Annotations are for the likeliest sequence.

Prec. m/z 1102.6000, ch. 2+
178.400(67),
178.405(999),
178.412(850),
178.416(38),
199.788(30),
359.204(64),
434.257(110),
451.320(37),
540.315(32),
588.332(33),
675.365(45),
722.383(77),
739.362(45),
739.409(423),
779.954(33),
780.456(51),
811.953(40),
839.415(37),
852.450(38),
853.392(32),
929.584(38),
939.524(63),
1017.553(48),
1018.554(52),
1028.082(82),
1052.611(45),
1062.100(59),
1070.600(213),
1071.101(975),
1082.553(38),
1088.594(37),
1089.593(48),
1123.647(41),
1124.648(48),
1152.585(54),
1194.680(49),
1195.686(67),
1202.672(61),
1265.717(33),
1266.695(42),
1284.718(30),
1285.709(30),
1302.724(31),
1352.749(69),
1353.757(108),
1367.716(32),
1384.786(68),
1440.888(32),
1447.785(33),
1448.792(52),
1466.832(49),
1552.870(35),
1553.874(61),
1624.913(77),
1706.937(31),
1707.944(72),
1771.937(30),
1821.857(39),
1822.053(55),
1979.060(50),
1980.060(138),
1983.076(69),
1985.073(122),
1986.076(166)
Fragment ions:
359.20: y3
434.26: b1
588.33: b3-64
675.37: b4-64
722.38: y7-17
739.36: b4
739.41: y7
852.45: b5
939.52: y9
1017.55: b8-64
1018.55: b8-64 isotope
1052.61: y10
1070.60: parent-64^2+
1088.59: b9-64
1089.59: b9-64 isotope
1123.65: y11
1124.65: y11 isotope
1152.59: b9
1194.68: y12
1195.69: y12 isotope
1265.72: y13
1302.72: b11-64
1352.75: y14
1353.76: y14 isotope
1447.79: b12-18
1448.79: b12-18 isotope
1552.87: y16
1553.87: y16 isotope
1706.94: y18-64
Top candidate: [TMTpro]-EM[Oxidation]ASLSAAAITVPPSVPSR, 99%
Chemical formula: C89[13C]7H163N23[15N]2O31S
Theoretical neutral mass: 2203.1843 Da
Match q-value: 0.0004
Source protein: Protein diaphanous homolog 1 (DIAPH1, O60610)
Protein positions: 561-579
Observed mass: 2203.185 Da
Residues the ladder does not order: M2-A3, T11-V12, P13-V16, P17-R19

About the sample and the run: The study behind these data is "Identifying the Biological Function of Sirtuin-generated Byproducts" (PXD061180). The sample material stems from Homo sapiens. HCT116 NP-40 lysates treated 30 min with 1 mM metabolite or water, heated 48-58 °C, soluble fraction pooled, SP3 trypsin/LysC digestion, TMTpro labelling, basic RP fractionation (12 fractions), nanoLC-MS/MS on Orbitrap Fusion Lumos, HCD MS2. Experimental condition: strain: HCT116; material: cell lysate; extract: soluble fraction after 48-58 °C heat gradient; multiplexed treatments: water control, O-acetyl-ADP-ribose, ADP-ribose, nicotinamide, NAD, AMP (1 mM each). Proteins were digested with trypsin. How were the spectra acquired? On Orbitrap Fusion Lumos, using HCD.